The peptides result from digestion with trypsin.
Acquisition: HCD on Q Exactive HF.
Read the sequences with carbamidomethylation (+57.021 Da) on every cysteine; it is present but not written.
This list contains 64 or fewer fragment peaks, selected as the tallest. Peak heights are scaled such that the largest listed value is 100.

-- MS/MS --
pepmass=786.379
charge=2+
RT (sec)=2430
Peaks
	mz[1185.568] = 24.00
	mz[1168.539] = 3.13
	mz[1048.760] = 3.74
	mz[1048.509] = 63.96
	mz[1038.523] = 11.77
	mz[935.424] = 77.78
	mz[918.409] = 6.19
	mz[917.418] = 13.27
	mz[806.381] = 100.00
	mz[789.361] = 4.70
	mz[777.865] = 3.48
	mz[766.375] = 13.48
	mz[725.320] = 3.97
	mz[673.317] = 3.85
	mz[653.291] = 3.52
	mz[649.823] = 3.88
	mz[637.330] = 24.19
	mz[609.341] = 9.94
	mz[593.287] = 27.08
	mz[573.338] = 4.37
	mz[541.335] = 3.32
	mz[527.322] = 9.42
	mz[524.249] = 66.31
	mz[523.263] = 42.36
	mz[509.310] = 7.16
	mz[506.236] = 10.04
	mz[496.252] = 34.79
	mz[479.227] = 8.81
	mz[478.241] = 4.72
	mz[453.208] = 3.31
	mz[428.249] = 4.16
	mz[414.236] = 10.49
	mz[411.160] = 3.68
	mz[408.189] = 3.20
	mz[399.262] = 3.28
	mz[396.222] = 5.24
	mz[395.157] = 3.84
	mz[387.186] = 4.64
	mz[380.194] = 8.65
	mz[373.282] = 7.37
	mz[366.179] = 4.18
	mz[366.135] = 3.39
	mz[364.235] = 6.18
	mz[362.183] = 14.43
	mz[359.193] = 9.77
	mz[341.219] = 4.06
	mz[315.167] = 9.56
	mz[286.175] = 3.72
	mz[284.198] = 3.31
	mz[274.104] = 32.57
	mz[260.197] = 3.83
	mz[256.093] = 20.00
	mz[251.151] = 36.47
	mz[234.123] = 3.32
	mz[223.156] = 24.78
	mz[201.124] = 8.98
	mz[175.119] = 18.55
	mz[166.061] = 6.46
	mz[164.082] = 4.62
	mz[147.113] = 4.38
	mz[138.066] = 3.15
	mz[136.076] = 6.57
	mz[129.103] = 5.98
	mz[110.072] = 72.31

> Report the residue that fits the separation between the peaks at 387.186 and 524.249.
The observed gap, 137.063, agrees with the residue mass of histidine (H), 137.059.

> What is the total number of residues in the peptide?
Number of residues: 14.

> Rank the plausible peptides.
* ASDIHIEPADNAYR (prob. 0.99)

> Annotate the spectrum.
806.381: y7
935.424: y8
110.072: imm. H
524.249: b5
1048.509: y9
523.263: y4
251.151: int. IH
496.252: a5
274.104: b3
593.287: y10++
223.156: int. IH-CO
637.330: b6
1185.568: y10
256.093: b3-H2O
175.119: y1
362.183: int. HIE-H2O
766.375: b7
917.418: y8-H2O
506.236: b5-H2O
359.193: a4
380.194: int. HIE
136.076: imm. Y
364.235: int. IHI
789.361: y7-NH3
387.186: b4
366.179: int. DIH
649.823: y11++
777.865: precursor-NH3++
453.208: int. SDIH
1168.539: y10-NH3

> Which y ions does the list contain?
y1, y4, y7, y8, y9, y10 and y11.

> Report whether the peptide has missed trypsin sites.
It has none.

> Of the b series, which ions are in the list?
b3, b4, b5, b6 and b7.

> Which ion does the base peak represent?
The m/z 806.381 peak is y7, meaning the last 7 residues (PADNAYR), charge 1+.